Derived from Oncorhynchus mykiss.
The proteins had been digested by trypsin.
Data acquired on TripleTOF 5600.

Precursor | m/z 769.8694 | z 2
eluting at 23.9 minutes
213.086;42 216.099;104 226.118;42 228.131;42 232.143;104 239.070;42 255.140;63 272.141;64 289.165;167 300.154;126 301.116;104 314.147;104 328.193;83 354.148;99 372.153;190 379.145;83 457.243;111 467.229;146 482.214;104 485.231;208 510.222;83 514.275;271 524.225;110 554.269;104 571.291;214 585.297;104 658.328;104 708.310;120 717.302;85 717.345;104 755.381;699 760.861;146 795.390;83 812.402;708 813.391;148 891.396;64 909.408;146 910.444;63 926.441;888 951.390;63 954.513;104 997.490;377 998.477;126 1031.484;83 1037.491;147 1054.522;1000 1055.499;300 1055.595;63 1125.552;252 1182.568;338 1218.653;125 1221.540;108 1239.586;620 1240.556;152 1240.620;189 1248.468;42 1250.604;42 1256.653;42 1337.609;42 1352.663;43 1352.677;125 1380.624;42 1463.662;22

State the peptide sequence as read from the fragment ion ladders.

The precursor appears at m/z 769.8694 with charge 2+; its neutral mass is 1537.724 Da.

For the y series, read from the C-terminus and start from water plus a proton (19.018):
y2 232.143: +213.125 = possibly G + R, or N + V (order not shown)
y3 289.165: +57.022 = G
y5 514.275: +225.110 = possibly P + Q (order not shown)
y6 571.291: +57.016 = G
y7 658.328: +87.037 = S
y8 755.381: +97.053 = P
y9 812.402: +57.021 = G
y10 926.441: +114.039 = N
y11 997.490: +71.049 = A
y12 1054.522: +57.032 = G
y13 1125.552: +71.030 = A
y14 1182.568: +57.016 = G
y15 1239.586: +57.018 = G
y16 1352.663: +113.077 = L/I
Final y -> MH+: 186.07 = possibly W, or A + D, or E + G (order not shown)

b series | from N-terminus | start H+ (1.007):
b? 300.154: +299.147 = possibly L/I + W (order not shown)
b? 485.231: +185.077 = possibly A + N, or G + Q (order not shown)

These singly charged ions give only part of the sequence: [gap 186.07]LGGAGANGPSG[gap 225.110]G[gap 213.125]. L stands for leucine or isoleucine, which have the same mass.

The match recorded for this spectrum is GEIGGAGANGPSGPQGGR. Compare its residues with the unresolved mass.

GE accounts for the 186.07 gap (calc. 186.064).
PQ accounts for the 225.110 gap (calc. 225.111).
GR accounts for the 213.125 gap (calc. 213.123).
Total: 1537.723 Da calculated, 1537.724 Da from the precursor.

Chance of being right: 99%
Peak identities: 226.118 internal PQ, 232.143 y2, 289.165 y3, 300.154 b3, 314.147 internal AGAN, 457.243 a6, 467.229 b6-H2O, 485.231 b6, 514.275 y5, 554.269 y6-NH3, 571.291 y6, 658.328 y7, 755.381 y8, 760.861 prec-H2O^2+, 795.390 y9-NH3, 812.402 y9, 909.408 y10-NH3, 926.441 y10, 997.490 y11, 1037.491 y12-NH3, 1054.522 y12, 1125.552 y13, 1182.568 y14, 1239.586 y15, 1352.663 y16